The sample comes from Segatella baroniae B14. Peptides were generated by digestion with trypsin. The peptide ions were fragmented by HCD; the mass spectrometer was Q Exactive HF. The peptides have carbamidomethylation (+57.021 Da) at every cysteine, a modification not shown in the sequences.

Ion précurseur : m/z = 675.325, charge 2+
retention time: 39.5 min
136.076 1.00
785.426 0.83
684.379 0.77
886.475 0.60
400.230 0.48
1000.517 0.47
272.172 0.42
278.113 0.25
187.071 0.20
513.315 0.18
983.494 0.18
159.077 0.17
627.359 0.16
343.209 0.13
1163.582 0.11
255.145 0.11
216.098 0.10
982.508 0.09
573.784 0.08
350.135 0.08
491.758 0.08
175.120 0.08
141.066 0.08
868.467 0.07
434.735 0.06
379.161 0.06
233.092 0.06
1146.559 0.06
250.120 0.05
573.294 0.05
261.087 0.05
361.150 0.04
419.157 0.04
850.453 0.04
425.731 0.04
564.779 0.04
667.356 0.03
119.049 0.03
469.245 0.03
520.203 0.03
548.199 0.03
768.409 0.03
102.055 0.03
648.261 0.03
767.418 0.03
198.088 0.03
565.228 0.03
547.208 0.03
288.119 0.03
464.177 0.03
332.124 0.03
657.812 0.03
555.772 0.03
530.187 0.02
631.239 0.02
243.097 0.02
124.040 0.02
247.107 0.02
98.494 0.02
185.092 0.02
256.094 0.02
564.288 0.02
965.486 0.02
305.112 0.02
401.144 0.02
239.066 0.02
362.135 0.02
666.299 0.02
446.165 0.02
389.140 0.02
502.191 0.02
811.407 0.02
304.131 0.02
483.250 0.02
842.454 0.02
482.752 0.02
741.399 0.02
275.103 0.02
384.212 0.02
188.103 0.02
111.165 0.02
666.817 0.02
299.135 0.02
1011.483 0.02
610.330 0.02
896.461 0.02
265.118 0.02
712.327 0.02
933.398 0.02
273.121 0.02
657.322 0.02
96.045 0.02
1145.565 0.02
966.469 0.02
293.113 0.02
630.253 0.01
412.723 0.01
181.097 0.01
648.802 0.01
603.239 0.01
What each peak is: 175.120 [y1], 272.172 [y2], 343.209 [y3], 400.230 [y4], 513.315 [y5], 627.359 [y6], 684.379 [y7], 785.426 [y8], 886.475 [y9], 1000.517 [y10], 1163.582 [y11], 187.071 [b2], 350.135 [b3], 464.177 [b4], 565.228 [b5], 255.145 [y2-NH3], 610.330 [y6-NH3], 667.356 [y7-NH3], 767.418 [y8-H2O], 384.212 [y8-H2O 2+], 868.467 [y9-H2O], 434.735 [y9-H2O 2+], 982.508 [y10-H2O], 983.494 [y10-NH3], 491.758 [y10-H2O 2+], 1145.565 [y11-H2O], 1146.559 [y11-NH3], 573.294 [y11-H2O 2+], 573.784 [y11-NH3 2+], 332.124 [b3-H2O], 446.165 [b4-H2O], 548.199 [b5-NH3], 648.261 [b6-H2O], 933.398 [b9-NH3], 159.077 [a2], 666.817 [parent-NH3 2+], 188.103 [int. NT-CO], 198.088 [int. NT-H2O], 216.098 [int. NT], 250.120 [int. YN-CO], 265.118 [int. EY-CO], 273.121 [int. TGN], 275.103 [int. EY-H2O], 278.113 [int. YN], 293.113 [int. EY], 361.150 [int. YNT-H2O], 379.161 [int. YNT], 102.055 [imm E], 136.076 [imm Y]
Potential peptides: {"GEYNTTGNLGAPR": "very high"}
Elemental formula: C56H88N18O21
Theoretical neutral mass: 1348.6371 Da
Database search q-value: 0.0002
Species: Segatella baroniae
Observed mass: 1348.635 Da